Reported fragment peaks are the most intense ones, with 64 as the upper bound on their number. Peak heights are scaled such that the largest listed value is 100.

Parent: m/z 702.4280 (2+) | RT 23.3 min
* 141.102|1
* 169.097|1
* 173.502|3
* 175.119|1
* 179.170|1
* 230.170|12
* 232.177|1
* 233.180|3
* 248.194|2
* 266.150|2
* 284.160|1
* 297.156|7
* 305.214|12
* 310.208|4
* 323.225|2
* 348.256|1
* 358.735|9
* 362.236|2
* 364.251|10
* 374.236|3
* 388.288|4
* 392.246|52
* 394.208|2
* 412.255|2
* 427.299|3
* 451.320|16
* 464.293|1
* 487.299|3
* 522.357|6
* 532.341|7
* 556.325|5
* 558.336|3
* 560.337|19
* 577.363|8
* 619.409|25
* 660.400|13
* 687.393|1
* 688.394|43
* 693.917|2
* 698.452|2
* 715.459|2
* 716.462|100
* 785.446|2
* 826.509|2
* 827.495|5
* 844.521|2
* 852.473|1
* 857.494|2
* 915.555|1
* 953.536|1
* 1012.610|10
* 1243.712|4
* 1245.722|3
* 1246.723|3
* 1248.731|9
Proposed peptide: [TMTpro]-SPAQPPAK[TMTpro]
ID confidence: confident
Elemental formula: C51[13C]14H108N12[15N]4O17; Calculated monoisotopic mass: 1402.8429 Da; Intensity explained: 79%; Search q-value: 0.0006; Protein: Protein piccolo (Pclo, Q9JKS6); Position in protein: 301-308; Species: Rattus norvegicus; Precursor neutral mass: 1402.841 Da; Order not shown by the fragments: none
Ions assigned:
* 141.102|1 = internal PA-CO
* 169.097|1 = internal PA
* 173.502|3 = none
* 175.119|1 = none
* 179.170|1 = none
* 230.170|12 = none
* 232.177|1 = none
* 233.180|3 = none
* 248.194|2 = none
* 266.150|2 = internal PPA
* 284.160|1 = none
* 297.156|7 = internal PAQ
* 305.214|12 = cleaved tag
* 310.208|4 = none
* 323.225|2 = none
* 348.256|1 = none
* 358.735|9 = y4++
* 362.236|2 = none
* 364.251|10 = a1
* 374.236|3 = none
* 388.288|4 = none
* 392.246|52 = b1
* 394.208|2 = internal PAQP
* 412.255|2 = none
* 427.299|3 = none
* 451.320|16 = y1
* 464.293|1 = none
* 487.299|3 = none
* 522.357|6 = y2
* 532.341|7 = a3
* 556.325|5 = none
* 558.336|3 = none
* 560.337|19 = b3
* 577.363|8 = none
* 619.409|25 = y3
* 660.400|13 = a4
* 687.393|1 = none
* 688.394|43 = b4
* 693.917|2 = precursor-NH3++
* 698.452|2 = y4-H2O
* 715.459|2 = none
* 716.462|100 = y4
* 785.446|2 = b5
* 826.509|2 = none
* 827.495|5 = y5-NH3
* 844.521|2 = y5
* 852.473|1 = none
* 857.494|2 = none
* 915.555|1 = y6
* 953.536|1 = b7
* 1012.610|10 = y7
* 1243.712|4 = none
* 1245.722|3 = none
* 1246.723|3 = none
* 1248.731|9 = none

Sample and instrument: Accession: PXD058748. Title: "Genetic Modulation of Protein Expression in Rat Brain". The analysed material came from Rattus norvegicus. Sample conditions: material: whole brain. The protein sample was treated with trypsin for digestion. Setup: Orbitrap Fusion, HCD.